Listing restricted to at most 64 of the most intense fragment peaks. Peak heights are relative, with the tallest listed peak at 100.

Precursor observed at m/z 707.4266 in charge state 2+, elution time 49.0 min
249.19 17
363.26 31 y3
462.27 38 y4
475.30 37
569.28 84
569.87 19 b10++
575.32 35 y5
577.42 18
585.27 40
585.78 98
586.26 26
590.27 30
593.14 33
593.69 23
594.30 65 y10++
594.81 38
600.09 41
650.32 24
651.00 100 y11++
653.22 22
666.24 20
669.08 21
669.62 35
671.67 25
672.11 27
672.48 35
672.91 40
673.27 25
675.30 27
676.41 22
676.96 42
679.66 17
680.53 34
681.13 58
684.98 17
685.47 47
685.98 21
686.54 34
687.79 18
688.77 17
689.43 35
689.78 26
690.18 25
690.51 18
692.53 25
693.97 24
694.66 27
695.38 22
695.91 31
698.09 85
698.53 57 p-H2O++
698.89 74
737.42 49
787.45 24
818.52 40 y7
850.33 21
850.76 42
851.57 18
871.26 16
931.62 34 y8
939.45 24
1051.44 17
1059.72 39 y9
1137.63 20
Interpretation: ILQQLDKLVSTR, very strong, 99%
Elemental formula: C62H112N18O19; Monoisotopic mass: 1412.8351 Da; Precursor error: +2.5 ppm; Bond coverage: 9 of 11; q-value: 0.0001; Order not fixed by the main ion series: D6-K7, T11-R12

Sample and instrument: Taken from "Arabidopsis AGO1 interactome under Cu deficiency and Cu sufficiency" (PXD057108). Taxon: Arabidopsis thaliana. Experimental condition: strain: Col-0; material: seedlings; time: 12 days growth; extract: Strep-Tactin affinity purification of TST-AGO1 complexes. Digested with trypsin. These are CID spectra acquired on Orbitrap Fusion. MS2 resolution: low (0.5 m/z tolerance).